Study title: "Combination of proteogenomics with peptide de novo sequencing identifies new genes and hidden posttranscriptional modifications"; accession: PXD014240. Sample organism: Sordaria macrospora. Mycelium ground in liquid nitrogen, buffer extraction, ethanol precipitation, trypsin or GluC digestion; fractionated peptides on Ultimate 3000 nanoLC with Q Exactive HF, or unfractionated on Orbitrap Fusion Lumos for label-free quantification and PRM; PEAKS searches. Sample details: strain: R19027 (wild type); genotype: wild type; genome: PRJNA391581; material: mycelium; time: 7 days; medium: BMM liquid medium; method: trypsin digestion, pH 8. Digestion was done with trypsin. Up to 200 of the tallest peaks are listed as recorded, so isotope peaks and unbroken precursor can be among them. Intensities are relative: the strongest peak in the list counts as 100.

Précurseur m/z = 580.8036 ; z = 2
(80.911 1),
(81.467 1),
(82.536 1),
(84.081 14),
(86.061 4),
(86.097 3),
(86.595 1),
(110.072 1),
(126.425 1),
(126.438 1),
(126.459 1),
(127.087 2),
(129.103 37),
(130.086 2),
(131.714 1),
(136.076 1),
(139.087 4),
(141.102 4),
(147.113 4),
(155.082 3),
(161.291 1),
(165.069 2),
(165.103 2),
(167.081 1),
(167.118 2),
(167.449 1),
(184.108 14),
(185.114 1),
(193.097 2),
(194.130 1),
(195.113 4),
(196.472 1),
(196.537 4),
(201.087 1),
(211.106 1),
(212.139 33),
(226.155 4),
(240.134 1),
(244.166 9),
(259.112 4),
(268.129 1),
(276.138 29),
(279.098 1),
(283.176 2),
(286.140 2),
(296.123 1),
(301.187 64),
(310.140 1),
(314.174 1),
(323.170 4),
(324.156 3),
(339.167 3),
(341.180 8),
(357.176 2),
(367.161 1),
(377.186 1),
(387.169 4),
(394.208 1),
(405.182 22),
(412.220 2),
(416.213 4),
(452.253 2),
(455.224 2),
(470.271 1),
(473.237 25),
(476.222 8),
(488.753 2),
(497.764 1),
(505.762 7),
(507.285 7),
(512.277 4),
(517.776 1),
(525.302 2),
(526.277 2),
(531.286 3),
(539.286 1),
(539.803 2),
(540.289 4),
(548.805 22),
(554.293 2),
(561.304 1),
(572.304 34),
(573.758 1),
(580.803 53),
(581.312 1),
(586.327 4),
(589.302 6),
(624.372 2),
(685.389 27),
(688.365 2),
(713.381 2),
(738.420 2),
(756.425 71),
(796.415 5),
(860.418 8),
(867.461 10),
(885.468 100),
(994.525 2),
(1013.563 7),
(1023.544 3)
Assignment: M[Oxidation]KEAIVGDGPK
How sure: 99%
Could also be: none
Mods: oxidation on M1 | Monoisotopic mass: 1159.5907 Da | Error: +1.7 ppm | Order not shown by the fragments: none
Annotated peaks:
- y1 +K, 147.113
- y2 +P, 244.166
- y3 +G, 301.187
- y4 +D, 416.213
- y5 +G, 473.237
- y6 +V, 572.304
- y7 +I, 685.389
- y8 +A, 756.425
- y9 +E, 885.468
- y10 +K, 1013.563
- y10 2+, 507.285
- b2 +M[Oxidation]K, 276.138
- b3 +E, 405.182
- b4 +A, 476.222
- b5 +I, 589.302
- b6 +V, 688.365
- b8 +GD, 860.418
- y1-H2O, 129.103
- y1-NH3, 130.086
- y2-H2O, 226.155
- y3-H2O, 283.176
- y5-H2O, 455.224
- y6-H2O, 554.293
- y8-H2O, 738.420
- y9-H2O, 867.461
- b2-CH4SO, 212.139
- b2-NH3, 259.112
- b3-CH4SO, 341.180
- b3-H2O, 387.169
- b4-CH4SO, 412.220
- b5-CH4SO, 525.302
- b6-CH4SO, 624.372
- b8-CH4SO, 796.415
- a3, 377.186
- a5, 561.304
- prec-CH4SO 2+, 548.805
- prec 2+, 580.803
- int GP-CO, 127.087
- int GP, 155.082
- int EA, 201.087
- int EAI, 314.174
- immonium K-NH3, 84.081
- immonium L/I, 86.097